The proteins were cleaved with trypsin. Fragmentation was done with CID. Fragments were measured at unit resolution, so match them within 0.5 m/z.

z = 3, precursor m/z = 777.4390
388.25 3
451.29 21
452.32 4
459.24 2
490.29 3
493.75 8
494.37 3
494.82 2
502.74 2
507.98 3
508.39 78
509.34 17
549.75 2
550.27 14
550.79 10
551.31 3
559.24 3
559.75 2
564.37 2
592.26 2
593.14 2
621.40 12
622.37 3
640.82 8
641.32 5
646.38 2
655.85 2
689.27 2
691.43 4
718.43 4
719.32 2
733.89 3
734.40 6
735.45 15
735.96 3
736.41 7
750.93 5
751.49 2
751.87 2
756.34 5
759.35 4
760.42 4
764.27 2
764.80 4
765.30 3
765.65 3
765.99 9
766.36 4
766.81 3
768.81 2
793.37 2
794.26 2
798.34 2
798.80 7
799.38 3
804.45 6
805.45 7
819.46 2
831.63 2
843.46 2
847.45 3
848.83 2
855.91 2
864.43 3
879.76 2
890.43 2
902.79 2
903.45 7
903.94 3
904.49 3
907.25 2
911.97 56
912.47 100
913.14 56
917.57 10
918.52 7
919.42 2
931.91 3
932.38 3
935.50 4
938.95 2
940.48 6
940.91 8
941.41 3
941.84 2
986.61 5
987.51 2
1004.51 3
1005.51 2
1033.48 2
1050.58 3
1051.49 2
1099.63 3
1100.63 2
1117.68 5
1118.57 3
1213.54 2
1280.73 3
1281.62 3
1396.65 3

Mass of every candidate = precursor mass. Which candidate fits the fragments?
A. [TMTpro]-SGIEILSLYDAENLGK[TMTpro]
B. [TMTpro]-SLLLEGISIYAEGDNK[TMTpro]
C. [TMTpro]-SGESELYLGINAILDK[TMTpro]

The answer is A. Matched b and y ion counts: 16 for A, 8 for B and 5 for C.

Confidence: 99%
Assigned peaks: 451.29 [y1], 452.32 [y1 iso1], 490.29 [y2-H2O], 508.39 [y2], 509.34 [y2 iso1], 550.27 [b8-H2O^2], 621.40 [y3], 622.37 [y3 iso1], 640.82 [b9^2], 691.43 [b4], 718.43 [y4-NH3], 719.32 [y4-NH3 iso1], 733.89 [b11^2], 735.45 [y4], 804.45 [b5], 864.43 [y5], 912.47 [b14^2], 917.57 [b6], 935.50 [y6], 940.91 [b15^2], 986.61 [b7-H2O], 987.51 [b7-H2O iso1], 1004.51 [b7], 1005.51 [b7 iso1], 1033.48 [y7-NH3], 1050.58 [y7], 1051.49 [y7 iso1], 1099.63 [b8-H2O], 1100.63 [b8-H2O iso1], 1117.68 [b8], 1118.57 [b8 iso1], 1280.73 [b9], 1281.62 [b9 iso1]